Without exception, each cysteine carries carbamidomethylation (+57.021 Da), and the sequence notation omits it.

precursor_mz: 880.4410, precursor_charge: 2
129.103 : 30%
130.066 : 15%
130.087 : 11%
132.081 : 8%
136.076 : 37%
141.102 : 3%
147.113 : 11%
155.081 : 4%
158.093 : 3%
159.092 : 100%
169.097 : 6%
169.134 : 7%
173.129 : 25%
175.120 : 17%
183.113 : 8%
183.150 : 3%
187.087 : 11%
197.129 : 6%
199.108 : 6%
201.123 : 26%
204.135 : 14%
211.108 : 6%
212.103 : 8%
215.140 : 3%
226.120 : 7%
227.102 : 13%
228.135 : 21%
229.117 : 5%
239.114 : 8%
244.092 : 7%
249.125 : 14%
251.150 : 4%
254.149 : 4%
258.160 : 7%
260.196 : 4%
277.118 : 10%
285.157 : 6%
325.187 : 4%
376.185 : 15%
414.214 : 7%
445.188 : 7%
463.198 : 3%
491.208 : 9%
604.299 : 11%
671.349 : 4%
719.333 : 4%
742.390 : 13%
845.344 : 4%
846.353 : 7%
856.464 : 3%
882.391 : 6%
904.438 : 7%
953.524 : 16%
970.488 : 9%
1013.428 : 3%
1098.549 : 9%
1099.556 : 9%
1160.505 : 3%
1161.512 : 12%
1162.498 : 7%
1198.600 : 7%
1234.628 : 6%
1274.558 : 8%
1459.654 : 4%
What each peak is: 147.11 = y1 +K, 260.20 = y2 +L, 856.46 = y7, 953.52 = y8 +P, 1198.60 = y10 +NM, 742.39 = y12(2+) +WV, 277.12 = b2 +EF, 463.20 = b3 +W, 129.10 = y1-H2O, 130.09 = y1-NH3, 445.19 = b3-H2O, 249.13 = a2, 325.19 = internal PNL, 159.09 = Imm-W
Leading candidate: EFWVNMPNLMTHLK
Est. probability: 0.99
Modified residues: none | Theoretical neutral mass: 1758.8586 Da | Precursor mass error: +5.0 ppm | Bonds covered: 7 of 13 | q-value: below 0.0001 | From protein: SH3-containing GRB2-like protein 3-interacting protein 1 (SGIP1, A0ABI7Z037) | Position in protein: 670-683 | Organism: Felis catus | Measured neutral mass: 1758.867 Da
Probable second peptide in the scan: LNWAFNMYDLDGDGK/2 at m/z 879.88, with 204.14 = y2, 228.14 = b2, 376.19 = y4, 414.21 = b3, 491.21 = y5, 1013.43 = y9

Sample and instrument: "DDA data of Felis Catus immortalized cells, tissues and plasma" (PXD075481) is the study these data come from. organism=Felis catus. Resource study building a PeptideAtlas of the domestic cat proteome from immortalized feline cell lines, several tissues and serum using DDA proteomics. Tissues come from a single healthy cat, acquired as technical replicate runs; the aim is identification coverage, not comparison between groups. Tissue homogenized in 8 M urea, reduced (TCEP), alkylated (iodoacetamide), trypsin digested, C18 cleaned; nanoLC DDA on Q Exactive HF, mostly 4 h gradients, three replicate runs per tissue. The digesting enzyme was trypsin. For these measurements the instrument was Q Exactive HF and fragmentation was done by HCD.